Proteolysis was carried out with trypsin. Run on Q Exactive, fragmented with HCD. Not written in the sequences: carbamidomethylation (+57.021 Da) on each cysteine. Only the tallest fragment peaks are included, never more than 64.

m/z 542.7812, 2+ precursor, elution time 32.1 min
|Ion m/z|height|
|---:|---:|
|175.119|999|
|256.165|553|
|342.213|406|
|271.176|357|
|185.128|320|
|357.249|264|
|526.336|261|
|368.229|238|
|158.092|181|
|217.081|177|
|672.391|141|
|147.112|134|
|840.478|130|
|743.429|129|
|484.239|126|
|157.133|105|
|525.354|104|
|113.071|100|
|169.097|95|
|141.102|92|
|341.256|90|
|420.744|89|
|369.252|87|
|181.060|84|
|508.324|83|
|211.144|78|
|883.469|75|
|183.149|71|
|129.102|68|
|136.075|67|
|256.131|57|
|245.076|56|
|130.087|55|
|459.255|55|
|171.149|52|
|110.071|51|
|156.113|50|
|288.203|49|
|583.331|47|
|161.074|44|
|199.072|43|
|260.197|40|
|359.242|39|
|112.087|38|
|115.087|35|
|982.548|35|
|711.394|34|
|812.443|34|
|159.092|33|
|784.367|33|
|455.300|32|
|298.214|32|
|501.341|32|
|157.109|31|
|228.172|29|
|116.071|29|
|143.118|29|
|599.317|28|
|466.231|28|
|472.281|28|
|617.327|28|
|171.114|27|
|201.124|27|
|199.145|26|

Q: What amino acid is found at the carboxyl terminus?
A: Lysine [K].

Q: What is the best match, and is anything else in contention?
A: DEPASLDPIK - almost certain

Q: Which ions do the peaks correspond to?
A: 129.102 = y1-H2O | 130.087 = y1-NH3 | 147.112 = y1 | 217.081 = a2 | 245.076 = b2 | 260.197 = y2 | 357.249 = y3 | 420.744 = y8²⁺ | 672.391 = y6 | 743.429 = y7 | 840.478 = y8

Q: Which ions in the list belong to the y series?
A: y1, y2, y3, y6, y7 and y8.

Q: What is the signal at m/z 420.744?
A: It is y8²⁺ at m/z 420.744: the last 8 residues (PASLDPIK), charge 2+.